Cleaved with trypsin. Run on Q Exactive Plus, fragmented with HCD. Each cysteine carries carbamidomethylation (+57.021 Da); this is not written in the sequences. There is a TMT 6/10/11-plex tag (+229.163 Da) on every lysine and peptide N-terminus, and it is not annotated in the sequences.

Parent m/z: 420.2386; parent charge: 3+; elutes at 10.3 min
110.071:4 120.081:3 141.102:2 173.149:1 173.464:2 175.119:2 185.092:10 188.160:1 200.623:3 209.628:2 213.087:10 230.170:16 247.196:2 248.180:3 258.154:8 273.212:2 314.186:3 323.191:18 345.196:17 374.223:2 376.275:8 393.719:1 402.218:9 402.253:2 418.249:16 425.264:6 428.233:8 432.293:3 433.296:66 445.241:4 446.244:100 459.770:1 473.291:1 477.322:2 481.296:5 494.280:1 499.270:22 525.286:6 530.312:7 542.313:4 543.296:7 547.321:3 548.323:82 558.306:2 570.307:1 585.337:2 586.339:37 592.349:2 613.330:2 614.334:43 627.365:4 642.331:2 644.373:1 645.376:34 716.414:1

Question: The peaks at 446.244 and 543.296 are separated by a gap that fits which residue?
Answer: Gap: 97.052 | Match: proline (P) | Residue mass: 97.053

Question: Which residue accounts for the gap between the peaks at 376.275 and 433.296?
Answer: The gap amounts to 57.021; the matching residue is glycine (G) at residue mass 57.021.

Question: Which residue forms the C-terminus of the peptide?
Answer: Residue: lysine (K).

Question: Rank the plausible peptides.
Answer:
  DTPAPDGK | 99%

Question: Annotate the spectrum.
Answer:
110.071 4 none
120.081 3 none
141.102 2 none
173.149 1 none
173.464 2 none
175.119 2 none
185.092 10 int(PD-CO)
188.160 1 none
200.623 3 none
209.628 2 none
213.087 10 int(PD)
230.170 16 whole tag
247.196 2 none
248.180 3 none
258.154 8 none
273.212 2 none
314.186 3 y(4)-H2O²⁺
323.191 18 y(4)²⁺
345.196 17 b(1)
374.223 2 none
376.275 8 y(1)
393.719 1 none
402.218 9 none
402.253 2 none
418.249 16 a(2)
425.264 6 none
428.233 8 b(2)-H2O
432.293 3 none
433.296 66 y(2)
445.241 4 none
446.244 100 b(2)
459.770 1 none
473.291 1 none
477.322 2 none
481.296 5 none
494.280 1 none
499.270 22 none
525.286 6 b(3)-H2O
530.312 7 y(3)-H2O
542.313 4 none
543.296 7 b(3)
547.321 3 none
548.323 82 y(3)
558.306 2 none
570.307 1 none
585.337 2 none
586.339 37 a(4)
592.349 2 none
613.330 2 none
614.334 43 b(4)
627.365 4 y(4)-H2O
642.331 2 none
644.373 1 none
645.376 34 y(4)
716.414 1 y(5)

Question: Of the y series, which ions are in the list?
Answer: y1, y2, y3, y4 and y5.

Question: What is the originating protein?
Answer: Succinate dehydrogenase [ubiquinone] iron-sulfur subunit, mitochondrial (CTHT_0054850, G0SBU7, Chaetomium thermophilum), residues 176 to 183.

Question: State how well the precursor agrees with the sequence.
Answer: m/z calculated: 420.2396. Resulting error: -2.5 ppm.